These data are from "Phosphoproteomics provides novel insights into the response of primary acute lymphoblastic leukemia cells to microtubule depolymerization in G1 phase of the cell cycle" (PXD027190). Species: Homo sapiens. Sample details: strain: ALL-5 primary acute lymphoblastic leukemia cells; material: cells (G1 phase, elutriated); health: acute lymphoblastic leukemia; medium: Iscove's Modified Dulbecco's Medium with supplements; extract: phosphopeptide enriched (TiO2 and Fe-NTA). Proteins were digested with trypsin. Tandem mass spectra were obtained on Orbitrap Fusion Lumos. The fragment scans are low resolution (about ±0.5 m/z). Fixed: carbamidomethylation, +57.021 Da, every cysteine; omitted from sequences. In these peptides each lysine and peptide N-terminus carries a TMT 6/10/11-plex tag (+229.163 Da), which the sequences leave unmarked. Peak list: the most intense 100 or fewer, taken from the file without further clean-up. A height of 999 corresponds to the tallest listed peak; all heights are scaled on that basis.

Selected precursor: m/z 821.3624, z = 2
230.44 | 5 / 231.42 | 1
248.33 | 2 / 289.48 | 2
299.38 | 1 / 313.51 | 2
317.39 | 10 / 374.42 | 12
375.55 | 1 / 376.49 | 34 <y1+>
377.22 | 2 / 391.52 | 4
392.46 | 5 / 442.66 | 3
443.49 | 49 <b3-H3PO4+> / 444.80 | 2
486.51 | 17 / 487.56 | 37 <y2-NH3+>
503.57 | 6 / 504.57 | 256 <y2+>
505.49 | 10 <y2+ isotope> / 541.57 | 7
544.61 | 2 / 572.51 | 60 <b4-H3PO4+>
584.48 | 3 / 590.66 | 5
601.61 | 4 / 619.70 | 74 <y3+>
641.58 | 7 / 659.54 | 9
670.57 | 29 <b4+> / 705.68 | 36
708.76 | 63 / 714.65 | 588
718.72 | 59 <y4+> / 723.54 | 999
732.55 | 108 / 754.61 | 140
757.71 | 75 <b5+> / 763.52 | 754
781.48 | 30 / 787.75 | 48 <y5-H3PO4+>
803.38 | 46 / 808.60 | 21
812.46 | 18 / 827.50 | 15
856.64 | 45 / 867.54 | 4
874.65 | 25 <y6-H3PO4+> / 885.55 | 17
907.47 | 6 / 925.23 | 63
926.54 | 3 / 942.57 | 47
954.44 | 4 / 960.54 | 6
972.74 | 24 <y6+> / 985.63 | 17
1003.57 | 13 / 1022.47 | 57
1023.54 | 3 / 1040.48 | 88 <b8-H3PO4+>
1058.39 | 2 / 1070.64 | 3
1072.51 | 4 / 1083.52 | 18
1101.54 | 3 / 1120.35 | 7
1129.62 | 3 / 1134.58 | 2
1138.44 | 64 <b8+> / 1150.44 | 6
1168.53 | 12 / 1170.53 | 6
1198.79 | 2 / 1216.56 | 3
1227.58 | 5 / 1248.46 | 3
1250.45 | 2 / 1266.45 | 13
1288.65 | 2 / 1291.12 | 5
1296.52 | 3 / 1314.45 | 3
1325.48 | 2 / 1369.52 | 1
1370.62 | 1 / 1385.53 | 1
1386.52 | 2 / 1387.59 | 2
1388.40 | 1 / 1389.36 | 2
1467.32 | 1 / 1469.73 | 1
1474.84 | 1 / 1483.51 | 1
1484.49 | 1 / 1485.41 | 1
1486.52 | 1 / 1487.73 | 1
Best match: SGS[+79.9663]ESS[+79.9663]VDQK, 0.55; S[+79.9663]GSESS[+79.9663]VDQK, 0.25; SGS[+79.9663]ES[+79.9663]SVDQK, 0.10
The doubt is over which residue is modified.
Source protein: Serine/arginine repetitive matrix protein 2 (SRRM2, Q9UQ35)
Protein positions: 1517-1526
Species: Homo sapiens
Precursor neutral mass: 1640.710 Da